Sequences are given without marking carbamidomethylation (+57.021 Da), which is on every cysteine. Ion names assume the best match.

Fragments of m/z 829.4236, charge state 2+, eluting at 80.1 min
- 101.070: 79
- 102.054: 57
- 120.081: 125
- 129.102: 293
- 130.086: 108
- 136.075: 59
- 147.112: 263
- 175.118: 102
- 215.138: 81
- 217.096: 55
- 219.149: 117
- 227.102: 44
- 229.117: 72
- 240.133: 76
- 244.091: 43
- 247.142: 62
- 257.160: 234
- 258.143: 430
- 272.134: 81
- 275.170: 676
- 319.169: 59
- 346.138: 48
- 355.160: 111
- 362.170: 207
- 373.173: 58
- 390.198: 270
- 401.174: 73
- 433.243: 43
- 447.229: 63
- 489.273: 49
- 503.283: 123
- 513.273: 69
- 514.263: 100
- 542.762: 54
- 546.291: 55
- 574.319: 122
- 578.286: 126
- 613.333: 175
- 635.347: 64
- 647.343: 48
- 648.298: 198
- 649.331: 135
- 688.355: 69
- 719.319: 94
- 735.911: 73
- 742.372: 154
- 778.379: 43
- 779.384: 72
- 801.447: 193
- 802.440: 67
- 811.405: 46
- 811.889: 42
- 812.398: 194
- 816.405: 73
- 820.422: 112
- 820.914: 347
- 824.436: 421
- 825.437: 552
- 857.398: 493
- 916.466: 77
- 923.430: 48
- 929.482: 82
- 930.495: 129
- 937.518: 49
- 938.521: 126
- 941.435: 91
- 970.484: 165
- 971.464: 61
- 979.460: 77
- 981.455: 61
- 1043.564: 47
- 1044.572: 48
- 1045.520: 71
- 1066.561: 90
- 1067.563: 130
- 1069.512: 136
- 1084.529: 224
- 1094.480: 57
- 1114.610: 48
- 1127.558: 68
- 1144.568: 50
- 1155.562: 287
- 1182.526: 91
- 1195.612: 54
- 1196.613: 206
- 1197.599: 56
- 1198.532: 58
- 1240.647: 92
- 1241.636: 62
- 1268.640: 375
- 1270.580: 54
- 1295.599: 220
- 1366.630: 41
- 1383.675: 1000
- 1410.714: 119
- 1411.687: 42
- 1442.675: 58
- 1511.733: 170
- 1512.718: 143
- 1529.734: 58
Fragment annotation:
y1 +K: 147.112
y2 +Q: 275.170
y3 +D: 390.198
y4 +L: 503.283
y5 +A: 574.319
y6 +N: 688.355
y7 +L: 801.447
y8 +D: 916.466
y9 +E: 1045.520
y10 +V: 1144.568
b2 +RD: 272.134
b3 +E: 401.174
b4 +I: 514.263
b5 +V: 613.333
b6 +E: 742.372
b7 +D: 857.398
b8 +L: 970.484
b9 +N: 1084.529
b9^2: 542.762
b10 +A: 1155.562
b10^2: 578.286
b11 +L: 1268.640
b12 +D: 1383.675
b13 +Q: 1511.733
y1-H2O: 129.102
y1-NH3: 130.086
y2-H2O: 257.160
y2-NH3: 258.143
y3-NH3: 373.173
y10-NH3: 1127.558
y11-NH3: 1240.647
b12-NH3: 1366.630
prec-H2O^2: 820.422
prec-NH3^2: 820.914
int. VE: 229.117
int. DQ: 244.091
immonium Q: 101.070
immonium E: 102.054
Sequence: RDEIVEDLNALDQK
Reliability: 99%
Modified residues: none
Neutral mass: 1656.833 Da
Residues the ladder does not order: R1-D2
Probable co-eluting peptide: VFDVEELPTHGGSLR/2 at m/z 828.42, with y1 175.118, b2 247.142, b3 362.170, b6 719.319, y8 824.436, y9 937.518, y10 1066.561, y11 1195.612

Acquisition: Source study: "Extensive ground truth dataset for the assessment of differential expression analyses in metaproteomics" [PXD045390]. Peptides were generated by digestion with trypsin. MS2 spectra: HCD, acquired on Orbitrap Exploris 480.